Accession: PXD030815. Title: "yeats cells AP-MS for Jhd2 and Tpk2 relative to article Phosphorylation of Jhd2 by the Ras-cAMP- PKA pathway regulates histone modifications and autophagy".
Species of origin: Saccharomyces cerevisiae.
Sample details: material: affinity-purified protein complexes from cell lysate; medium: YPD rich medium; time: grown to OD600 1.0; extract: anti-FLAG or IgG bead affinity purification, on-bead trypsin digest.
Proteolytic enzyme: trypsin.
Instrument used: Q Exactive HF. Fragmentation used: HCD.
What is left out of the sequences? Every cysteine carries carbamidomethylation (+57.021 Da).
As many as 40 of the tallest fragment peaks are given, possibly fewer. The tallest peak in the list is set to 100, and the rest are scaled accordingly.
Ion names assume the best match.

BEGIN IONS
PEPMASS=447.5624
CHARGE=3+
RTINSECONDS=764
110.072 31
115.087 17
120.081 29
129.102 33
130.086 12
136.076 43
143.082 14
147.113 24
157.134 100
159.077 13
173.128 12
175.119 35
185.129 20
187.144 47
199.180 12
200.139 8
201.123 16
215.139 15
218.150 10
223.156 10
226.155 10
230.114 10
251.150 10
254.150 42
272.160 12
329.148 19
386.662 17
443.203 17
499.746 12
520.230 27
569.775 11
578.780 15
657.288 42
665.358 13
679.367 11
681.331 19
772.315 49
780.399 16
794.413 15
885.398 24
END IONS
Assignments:
- 175.12: y1 +R
- 520.23: y4 +NCA
- 657.29: y5 +H
- 329.15: y5++
- 772.32: y6 +D
- 386.66: y6++
- 885.40: y7 +I
- 443.20: y7++
- 499.75: y8++ +L
- 578.78: y10++ +GT
- 185.13: b2 +AL
- 569.78: y10-H2O++
- 157.13: a2
- 159.08: internal GT
- 187.14: internal TL-CO
- 215.14: internal TL
- 254.15: internal LGT-H2O
- 272.16: internal LGT
- 110.07: imm H
Call: ALGTLIDHNCAR [0.99]
Mass error: -1.0 ppm
Cleavages seen: 7 of 11
From protein: Inorganic phosphate transporter PHO84 (PHO84, P25297)
Position in protein: 501-512
Protein's organism: Saccharomyces cerevisiae
Observed mass: 1339.665 Da
Peptide ends: one end was not made by the enzyme